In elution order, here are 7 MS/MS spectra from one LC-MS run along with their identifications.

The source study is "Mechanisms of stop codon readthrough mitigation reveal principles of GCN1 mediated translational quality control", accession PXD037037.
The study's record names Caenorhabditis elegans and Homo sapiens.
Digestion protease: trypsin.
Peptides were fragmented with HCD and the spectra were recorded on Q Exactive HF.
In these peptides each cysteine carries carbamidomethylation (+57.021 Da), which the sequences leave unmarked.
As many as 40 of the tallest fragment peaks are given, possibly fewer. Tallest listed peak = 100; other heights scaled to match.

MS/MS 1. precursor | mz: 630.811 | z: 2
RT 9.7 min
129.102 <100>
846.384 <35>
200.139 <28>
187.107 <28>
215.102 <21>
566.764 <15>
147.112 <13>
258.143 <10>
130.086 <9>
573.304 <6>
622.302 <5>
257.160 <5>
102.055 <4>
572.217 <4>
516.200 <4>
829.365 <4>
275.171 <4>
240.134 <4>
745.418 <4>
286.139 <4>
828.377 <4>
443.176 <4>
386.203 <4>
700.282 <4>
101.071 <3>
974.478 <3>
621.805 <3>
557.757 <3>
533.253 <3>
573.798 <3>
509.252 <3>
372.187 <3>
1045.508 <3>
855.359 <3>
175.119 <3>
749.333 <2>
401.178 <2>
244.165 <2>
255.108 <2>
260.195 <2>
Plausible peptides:
1. DREDREALEK - fairly high
Mods: none; Share of listed intensity explained: 46%; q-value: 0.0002; Protein match: Microfibrillar-associated protein 1 (MFAP1, P55081); Precursor neutral mass: 1259.607 Da
Peak identities:
* 147.11 = y1
* 745.42 = y6
* 573.30 = y9++
* 401.18 = b3
* 516.20 = b4
* 557.76 = b9++
* 129.10 = y1-H2O
* 130.09 = y1-NH3
* 258.14 = y2-H2O
* 255.11 = b2-NH3
* 855.36 = b7-NH3
* 621.81 = prec-H2O++
* 622.30 = prec-NH3++
* 102.06 = imm. E
Apparently also in the isolation window: DVAKPSEEEQK, 2+, precursor 630.31. Ions: b2 215.10, y2 275.17, b3 286.14, y4 533.25, y6 749.33, y7 846.38, y8 974.48, y9 1045.51

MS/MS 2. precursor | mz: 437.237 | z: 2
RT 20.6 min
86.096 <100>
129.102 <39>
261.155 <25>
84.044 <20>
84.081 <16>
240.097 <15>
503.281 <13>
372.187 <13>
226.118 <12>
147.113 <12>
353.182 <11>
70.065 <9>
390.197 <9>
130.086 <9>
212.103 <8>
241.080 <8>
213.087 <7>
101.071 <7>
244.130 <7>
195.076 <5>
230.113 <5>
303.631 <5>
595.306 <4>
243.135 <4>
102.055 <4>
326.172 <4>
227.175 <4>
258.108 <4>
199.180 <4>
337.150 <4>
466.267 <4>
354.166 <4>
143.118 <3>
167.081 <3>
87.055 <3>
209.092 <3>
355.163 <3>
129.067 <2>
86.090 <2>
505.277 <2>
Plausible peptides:
1. QEILENK - high
Mods: none; Share of listed intensity explained: 82%; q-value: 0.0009; Protein match: Sorting and assembly machinery component 50 homolog (SAMM50, Q9Y512); Precursor neutral mass: 872.459 Da
Peak identities:
* 147.11 = y1
* 261.16 = y2
* 390.20 = y3
* 503.28 = y4
* 258.11 = b2
* 129.10 = y1-H2O
* 130.09 = y1-NH3
* 244.13 = y2-NH3
* 372.19 = y3-H2O
* 240.10 = b2-H2O
* 241.08 = b2-NH3
* 353.18 = b3-H2O
* 354.17 = b3-NH3
* 466.27 = b4-H2O
* 595.31 = b5-H2O
* 101.07 = a1
* 230.11 = a2
* 199.18 = int IL-CO
* 227.18 = int IL
* 243.14 = int EI
* 84.04 = imm. E-H2O
* 84.08 = imm. K-NH3
* 86.10 = imm. L/I
* 87.06 = imm. N
* 102.06 = imm. E

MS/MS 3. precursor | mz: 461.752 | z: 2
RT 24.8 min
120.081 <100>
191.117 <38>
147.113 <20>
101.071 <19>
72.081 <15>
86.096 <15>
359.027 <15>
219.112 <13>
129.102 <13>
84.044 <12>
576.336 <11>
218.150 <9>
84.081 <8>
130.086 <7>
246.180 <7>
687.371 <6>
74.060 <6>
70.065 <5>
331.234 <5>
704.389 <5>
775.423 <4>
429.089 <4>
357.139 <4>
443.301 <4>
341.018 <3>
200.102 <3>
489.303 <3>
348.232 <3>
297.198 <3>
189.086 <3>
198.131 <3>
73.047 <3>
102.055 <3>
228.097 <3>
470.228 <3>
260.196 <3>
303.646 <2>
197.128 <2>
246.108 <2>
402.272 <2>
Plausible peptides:
1. FAQSSALAK - high
Mods: none; Share of listed intensity explained: 77%; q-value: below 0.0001; Protein match: Zinc finger protein 771 (ZNF771, Q7L3S4); Precursor neutral mass: 921.489 Da
Peak identities:
* 147.11 = y1
* 218.15 = y2
* 331.23 = y3
* 402.27 = y4
* 489.30 = y5
* 576.34 = y6
* 704.39 = y7
* 775.42 = y8
* 219.11 = b2
* 129.10 = y1-H2O
* 130.09 = y1-NH3
* 687.37 = y7-NH3
* 191.12 = a2
* 200.10 = int AQ
* 228.10 = int SSA-H2O
* 246.11 = int SSA
* 84.04 = imm. Q-NH3
* 84.08 = imm. K-NH3
* 86.10 = imm. L/I
* 101.07 = imm. Q
* 120.08 = imm. F

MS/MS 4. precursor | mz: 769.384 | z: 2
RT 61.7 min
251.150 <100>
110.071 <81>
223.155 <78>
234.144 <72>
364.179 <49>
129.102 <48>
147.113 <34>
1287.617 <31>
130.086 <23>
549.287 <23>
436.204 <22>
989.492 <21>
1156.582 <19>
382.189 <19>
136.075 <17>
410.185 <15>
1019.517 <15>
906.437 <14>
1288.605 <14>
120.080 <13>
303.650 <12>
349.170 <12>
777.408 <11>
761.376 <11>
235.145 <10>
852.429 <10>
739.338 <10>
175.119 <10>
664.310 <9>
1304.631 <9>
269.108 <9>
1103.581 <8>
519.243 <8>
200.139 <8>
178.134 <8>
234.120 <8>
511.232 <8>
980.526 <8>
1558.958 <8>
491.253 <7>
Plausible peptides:
1. HLMHLELDISDSK - high
Mods: none; Share of listed intensity explained: 82%; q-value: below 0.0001; Protein match: NADPH--cytochrome P450 reductase (POR, P16435); Precursor neutral mass: 1536.753 Da
Peak identities:
* 147.11 = y1
* 234.14 = y2
* 349.17 = y3
* 436.20 = y4
* 549.29 = y5
* 664.31 = y6
* 777.41 = y7
* 906.44 = y8
* 1019.52 = y9
* 1156.58 = y10
* 1287.62 = y11
* 251.15 = b2
* 382.19 = b3
* 519.24 = b4
* 761.38 = b6
* 989.49 = b8
* 1304.63 = b11
* 129.10 = y1-H2O
* 130.09 = y1-NH3
* 364.18 = b3-H2O
* 223.16 = a2
* 491.25 = a4
* 269.11 = int MH
* 511.23 = int MHLE
* 110.07 = imm. H

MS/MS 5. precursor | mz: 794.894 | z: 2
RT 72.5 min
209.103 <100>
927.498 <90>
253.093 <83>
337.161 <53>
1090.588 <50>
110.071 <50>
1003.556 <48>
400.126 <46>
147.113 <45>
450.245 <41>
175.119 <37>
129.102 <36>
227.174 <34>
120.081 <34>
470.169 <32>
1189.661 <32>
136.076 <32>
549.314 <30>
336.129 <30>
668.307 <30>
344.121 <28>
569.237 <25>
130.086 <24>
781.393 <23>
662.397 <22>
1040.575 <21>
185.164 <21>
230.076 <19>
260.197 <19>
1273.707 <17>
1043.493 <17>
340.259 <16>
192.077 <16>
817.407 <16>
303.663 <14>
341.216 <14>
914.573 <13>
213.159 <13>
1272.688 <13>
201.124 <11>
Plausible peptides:
1. DHM[Oxidation]VSPTAVAFLER - fairly high
Mods: oxidation on M3; Share of listed intensity explained: 33%; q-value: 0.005; Protein match: Syntaxin-10 (STX10, O60499); Precursor neutral mass: 1587.773 Da
Peak identities:
* 175.12 = y1
* 1003.56 = y9
* 1090.59 = y10
* 1189.66 = y11
* 253.09 = b2
* 400.13 = b3
* 1272.69 = y12-CH4SO
* 336.13 = b3-CH4SO
* 110.07 = imm. H
* 120.08 = imm. F
Apparently also in the isolation window: AHQLVLPPCDVVIK, 2+, precursor 794.95. Ions: y1 147.11, b2 209.10, y2 260.20, b3 337.16, b4 450.25, b5 549.31, b6 662.40, y8 927.50, y9 1040.58

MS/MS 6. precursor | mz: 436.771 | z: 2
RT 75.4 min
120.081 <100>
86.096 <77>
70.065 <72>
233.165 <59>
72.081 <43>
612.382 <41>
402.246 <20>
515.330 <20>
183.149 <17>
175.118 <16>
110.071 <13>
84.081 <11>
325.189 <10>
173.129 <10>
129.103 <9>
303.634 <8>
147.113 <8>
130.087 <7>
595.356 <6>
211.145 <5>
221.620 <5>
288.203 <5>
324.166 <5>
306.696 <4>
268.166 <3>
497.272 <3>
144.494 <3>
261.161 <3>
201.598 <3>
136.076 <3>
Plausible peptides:
1. FLPLNIR - high
Mods: none; Share of listed intensity explained: 77%; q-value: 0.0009; Protein match: E3 ubiquitin-protein ligase RBBP6 (RBBP6, Q7Z6E9); Precursor neutral mass: 871.527 Da
Peak identities:
* 175.12 = y1
* 288.20 = y2
* 402.25 = y3
* 515.33 = y4
* 612.38 = y5
* 306.70 = y5++
* 261.16 = b2
* 595.36 = y5-NH3
* 233.17 = a2
* 183.15 = int LP-CO
* 211.15 = int LP
* 325.19 = int PLN
* 70.07 = imm. P
* 86.10 = imm. L/I
* 120.08 = imm. F

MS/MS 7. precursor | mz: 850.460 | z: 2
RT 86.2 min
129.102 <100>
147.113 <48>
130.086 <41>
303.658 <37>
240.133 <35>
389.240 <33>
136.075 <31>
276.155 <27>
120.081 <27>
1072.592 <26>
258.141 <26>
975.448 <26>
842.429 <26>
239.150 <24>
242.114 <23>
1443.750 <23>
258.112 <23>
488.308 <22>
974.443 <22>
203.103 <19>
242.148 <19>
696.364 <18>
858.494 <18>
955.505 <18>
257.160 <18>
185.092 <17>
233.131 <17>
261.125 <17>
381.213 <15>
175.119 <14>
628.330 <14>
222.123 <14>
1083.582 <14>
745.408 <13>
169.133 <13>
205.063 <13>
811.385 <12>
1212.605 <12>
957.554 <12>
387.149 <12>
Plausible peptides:
1. KQEEIDVIQEVLEK - high
Mods: none; Share of listed intensity explained: 62%; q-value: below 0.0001; Protein match: Midasin (MDN1, Q9NU22); Precursor neutral mass: 1698.905 Da
Peak identities:
* 147.11 = y1
* 276.16 = y2
* 389.24 = y3
* 488.31 = y4
* 745.41 = y6
* 858.49 = y7
* 957.55 = y8
* 1072.59 = y9
* 1443.75 = y12
* 257.16 = b2
* 628.33 = b5
* 842.43 = b7
* 955.51 = b8
* 1083.58 = b9
* 1212.61 = b10
* 129.10 = y1-H2O
* 130.09 = y1-NH3
* 258.14 = y2-H2O
* 239.15 = b2-H2O
* 240.13 = b2-NH3
* 242.15 = int IQ
* 387.15 = int QEE